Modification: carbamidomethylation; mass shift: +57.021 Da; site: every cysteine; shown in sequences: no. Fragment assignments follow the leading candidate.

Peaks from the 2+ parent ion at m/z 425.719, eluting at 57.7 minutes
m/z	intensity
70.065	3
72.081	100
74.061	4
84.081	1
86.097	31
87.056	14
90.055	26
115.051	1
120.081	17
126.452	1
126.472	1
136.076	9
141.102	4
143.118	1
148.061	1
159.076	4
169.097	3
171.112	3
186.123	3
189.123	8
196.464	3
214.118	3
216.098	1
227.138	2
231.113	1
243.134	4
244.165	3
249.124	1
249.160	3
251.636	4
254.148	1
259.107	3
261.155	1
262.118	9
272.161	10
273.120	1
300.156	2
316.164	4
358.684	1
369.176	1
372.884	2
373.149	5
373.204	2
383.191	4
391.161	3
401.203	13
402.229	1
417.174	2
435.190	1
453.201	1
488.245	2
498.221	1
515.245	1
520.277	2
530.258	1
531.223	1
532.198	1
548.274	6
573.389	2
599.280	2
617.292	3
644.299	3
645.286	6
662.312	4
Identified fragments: y1 +A (90.06), y2 +V (189.12), b2 +TG (159.08), b3 +I (272.16), b4 +E (401.20), b5 +F (548.27), b6 +N (662.31), y2-H2O (171.11), b3-H2O (254.15), b4-H2O (383.19), b5-H2O (530.26), b6-H2O (644.30), b6-NH3 (645.29), a1 (74.06), a3 (244.17), a5 (520.28), int(NV-CO) (186.12), int(NV) (214.12), int(IE) (243.13), int(FN) (262.12), int(GIE) (300.16), int(EFN-H2O) (373.15), int(EFN) (391.16), immonium V (72.08), immonium L/I (86.10), immonium N (87.06), immonium F (120.08)
Rank 1: TGIEFNVA - 99%
Mods: none
Calculated monoisotopic mass: 849.4232 Da
Intensity explained: 79%
Bond coverage: 6 of 7
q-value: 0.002
From protein: Methyltransferase (SMACR_09737, A0A8S8ZEK7)
Neutral mass: 849.423 Da
Specificity: one end was not made by the enzyme
Order taken from the database: T1-G2

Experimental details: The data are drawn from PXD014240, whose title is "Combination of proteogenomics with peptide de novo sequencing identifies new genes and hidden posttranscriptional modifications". Sample origin: Sordaria macrospora. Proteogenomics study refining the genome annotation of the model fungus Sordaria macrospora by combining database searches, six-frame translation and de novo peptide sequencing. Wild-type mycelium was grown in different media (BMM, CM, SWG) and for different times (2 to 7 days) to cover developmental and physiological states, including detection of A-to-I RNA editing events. Sample conditions: strain: R19027 (wild type); genotype: wild type; genome: PRJNA391581; material: mycelium; time: 7 days; medium: BMM liquid medium; method: trypsin digestion, pH 8. Proteins were subjected to digestion with trypsin.